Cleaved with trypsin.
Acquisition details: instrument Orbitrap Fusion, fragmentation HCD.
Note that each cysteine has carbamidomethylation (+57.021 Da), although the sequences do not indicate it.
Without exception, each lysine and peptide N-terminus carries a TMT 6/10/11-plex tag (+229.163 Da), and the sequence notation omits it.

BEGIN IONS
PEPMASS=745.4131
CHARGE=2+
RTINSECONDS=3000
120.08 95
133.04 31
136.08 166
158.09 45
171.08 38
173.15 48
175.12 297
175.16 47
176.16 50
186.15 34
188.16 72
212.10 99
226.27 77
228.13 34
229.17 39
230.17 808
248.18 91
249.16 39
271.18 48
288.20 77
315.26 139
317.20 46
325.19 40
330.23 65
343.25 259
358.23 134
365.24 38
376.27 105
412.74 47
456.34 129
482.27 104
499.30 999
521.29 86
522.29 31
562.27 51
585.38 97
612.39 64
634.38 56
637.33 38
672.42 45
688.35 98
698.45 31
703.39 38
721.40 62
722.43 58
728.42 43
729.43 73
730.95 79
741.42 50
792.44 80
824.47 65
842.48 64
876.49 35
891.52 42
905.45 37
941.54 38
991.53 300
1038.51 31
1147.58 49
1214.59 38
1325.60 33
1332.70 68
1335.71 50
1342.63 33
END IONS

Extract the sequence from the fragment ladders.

From precursor m/z 745.4131 and charge 2+, the neutral mass comes to 1488.812 Da.

The y ions, taken from the C-terminus, build up from water plus a proton (19.018):
y1 175.12: +156.10 = R
y2 288.20: +113.08 = L/I
y4 499.30: +211.10 = maybe N + P; order not shown
y 905.45: +406.15 = an unassigned stretch
y 1147.58: +242.13 = maybe E + L/I; order not shown
From the final y ion to the whole peptide (MH+): 342.24 = L/I with the terminal +229.16

Here is the b series, read from the N-terminus and starting from a proton (1.007):
b1 343.25: +342.24 = L/I with the terminal +229.16
b2 456.34: +113.09 = L/I
b3 585.38: +129.04 = E
b4 672.42: +87.04 = S
b5 729.43: +57.01 = G
b6 876.49: +147.06 = F
b7 991.53: +115.04 = D

From these steps alone: LLESGFD<211.10>LR. Any L could be I.

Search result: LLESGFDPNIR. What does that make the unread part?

211.10 Da is PN, whose residues add up to 211.096.
Calculated mass 1488.814 Da; observed 1488.812 Da.

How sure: very high, 99%
Fragment matches:
120.08 Imm-F
158.09 y1-NH3
175.12 y1
212.10 PN internal
228.13 NI internal
230.17 whole tag
271.18 y2-NH3
288.20 y2
315.26 a1
325.19 PNI internal
343.25 b1
456.34 b2
482.27 y4-NH3
499.30 y4
585.38 b3
672.42 b4
729.43 b5
876.49 b6
905.45 y8
991.53 b7
1147.58 y10